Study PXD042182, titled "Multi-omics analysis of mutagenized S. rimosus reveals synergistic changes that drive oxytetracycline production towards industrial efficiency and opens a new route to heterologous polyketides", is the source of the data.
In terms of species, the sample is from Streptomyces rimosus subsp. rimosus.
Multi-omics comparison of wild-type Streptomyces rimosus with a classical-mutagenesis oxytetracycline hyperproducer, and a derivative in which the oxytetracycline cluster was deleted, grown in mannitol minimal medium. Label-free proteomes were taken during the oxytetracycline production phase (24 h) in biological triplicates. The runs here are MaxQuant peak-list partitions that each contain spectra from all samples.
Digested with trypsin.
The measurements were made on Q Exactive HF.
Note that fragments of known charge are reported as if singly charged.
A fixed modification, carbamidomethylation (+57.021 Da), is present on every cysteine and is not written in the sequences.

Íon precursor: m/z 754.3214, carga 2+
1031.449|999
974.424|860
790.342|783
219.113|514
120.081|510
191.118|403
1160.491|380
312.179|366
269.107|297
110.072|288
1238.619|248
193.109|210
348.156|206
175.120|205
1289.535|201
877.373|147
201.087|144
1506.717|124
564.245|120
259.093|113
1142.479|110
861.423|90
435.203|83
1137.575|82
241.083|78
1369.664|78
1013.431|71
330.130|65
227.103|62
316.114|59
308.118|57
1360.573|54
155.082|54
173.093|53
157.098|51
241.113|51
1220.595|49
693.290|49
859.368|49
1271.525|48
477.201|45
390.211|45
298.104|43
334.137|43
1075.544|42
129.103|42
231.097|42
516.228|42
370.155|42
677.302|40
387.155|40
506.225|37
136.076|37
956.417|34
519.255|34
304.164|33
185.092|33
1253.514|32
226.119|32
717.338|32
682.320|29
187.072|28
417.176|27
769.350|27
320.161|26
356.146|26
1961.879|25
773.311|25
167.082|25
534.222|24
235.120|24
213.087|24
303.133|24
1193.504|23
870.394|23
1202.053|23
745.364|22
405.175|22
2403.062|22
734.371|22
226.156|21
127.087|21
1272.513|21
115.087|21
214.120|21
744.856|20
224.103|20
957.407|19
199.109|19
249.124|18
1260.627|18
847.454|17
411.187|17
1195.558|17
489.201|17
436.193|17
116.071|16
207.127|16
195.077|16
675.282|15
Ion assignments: 175.120 -> y(1), 304.164 -> y(2), 435.203 -> y(3), 564.245 -> y(4), 693.290 -> y(5), 790.342 -> y(6), 877.373 -> y(7), 974.424 -> y(8), 1031.449 -> y(9), 516.228 -> y(9)(2+), 1160.491 -> y(10), 1289.535 -> y(11), 1360.573 -> y(12), 219.113 -> b(2), 348.156 -> b(3), 477.201 -> b(4), 534.222 -> b(5), 675.282 -> y(5)-18, 773.311 -> y(6)-17, 859.368 -> y(7)-18, 956.417 -> y(8)-18, 957.407 -> y(8)-17, 1013.431 -> y(9)-18, 1142.479 -> y(10)-18, 1271.525 -> y(11)-18, 1272.513 -> y(11)-17, 191.118 -> a(2), 320.161 -> a(3), 506.225 -> a(5), 127.087 -> int GP-28, 155.082 -> int GP, 157.098 -> int PS-28, 167.082 -> int PS-18, 173.093 -> int AE-28, 185.092 -> int PS, 187.072 -> int EG, 199.109 -> int PE-28, 201.087 -> int AE, 227.103 -> int PE, 231.097 -> int EE-28, 241.083 -> int EE-18, 259.093 -> int EE, 298.104 -> int EEG-18, 316.114 -> int EEG, 330.130 -> int AEE, 356.146 -> int PEE, 387.155 -> int AEEG, 411.187 -> int PSPE, 120.081 -> imm. F
Likeliest peptide: FAEEGPSPEEMER (almost certain, 99%)
Formula: C63H94N16O25S
Protein: Protease 3 (ptrA1, A0ABY3YYB7)
Residues: 349-361
Organism: Streptomyces rimosus
Neutral mass: 1506.628 Da